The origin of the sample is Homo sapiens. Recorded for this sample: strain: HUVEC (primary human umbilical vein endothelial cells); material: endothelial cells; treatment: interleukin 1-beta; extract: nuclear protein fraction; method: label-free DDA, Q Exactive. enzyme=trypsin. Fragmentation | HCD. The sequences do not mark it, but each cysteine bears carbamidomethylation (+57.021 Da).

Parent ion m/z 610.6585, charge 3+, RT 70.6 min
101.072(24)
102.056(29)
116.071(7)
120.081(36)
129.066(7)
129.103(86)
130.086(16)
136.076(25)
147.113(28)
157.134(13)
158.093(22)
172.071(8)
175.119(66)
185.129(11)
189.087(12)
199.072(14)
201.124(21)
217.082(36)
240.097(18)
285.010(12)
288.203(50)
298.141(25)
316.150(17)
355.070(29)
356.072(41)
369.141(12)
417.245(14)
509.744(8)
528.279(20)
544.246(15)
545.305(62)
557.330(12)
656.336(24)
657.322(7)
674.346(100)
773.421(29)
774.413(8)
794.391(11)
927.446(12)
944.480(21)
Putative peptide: LKDTVLSEGNVEQELR (0.98)
Mods: none | Elemental formula: C77H132N22O29 | Calculated monoisotopic mass: 1828.9531 Da | Matched intensity: 62% | Bond coverage: 8 of 15 | Organism: Homo sapiens | Observed mass: 1828.954 Da | Order not shown by the fragments: L1-V5, L6-E8, G9-N10
Identified fragments: y1 175.119; y2 288.203; y3 417.245; y4 545.305; y5 674.346; y6 773.421; y8 944.480; b5 557.330; y1-NH3 158.093; y4-NH3 528.279; y5-H2O 656.336; y5-NH3 657.322; y8-NH3 927.446; internal GN 172.071; internal DT-CO 189.087; internal DT-H2O 199.072; internal TV 201.124; internal DT 217.082; internal DTV-H2O 298.141; internal DTV 316.150; immonium Q 101.072; immonium E 102.056